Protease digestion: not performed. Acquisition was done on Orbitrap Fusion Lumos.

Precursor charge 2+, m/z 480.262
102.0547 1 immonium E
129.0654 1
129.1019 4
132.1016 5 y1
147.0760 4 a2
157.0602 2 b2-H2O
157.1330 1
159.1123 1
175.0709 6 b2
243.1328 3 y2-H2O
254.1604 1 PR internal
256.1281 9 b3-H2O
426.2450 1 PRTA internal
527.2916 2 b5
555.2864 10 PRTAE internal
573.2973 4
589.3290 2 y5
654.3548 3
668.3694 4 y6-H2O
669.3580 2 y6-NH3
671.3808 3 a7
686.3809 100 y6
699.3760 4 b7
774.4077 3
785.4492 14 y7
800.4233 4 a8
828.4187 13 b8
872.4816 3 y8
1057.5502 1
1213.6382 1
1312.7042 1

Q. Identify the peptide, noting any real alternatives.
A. SSVPRTAEL
Estimated confidence: firm

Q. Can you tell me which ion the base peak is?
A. m/z 686.3809 is assigned as y6, that is, the last 6 residues (PRTAEL), charge 1+.

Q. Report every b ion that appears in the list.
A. b2, b5, b7 and b8.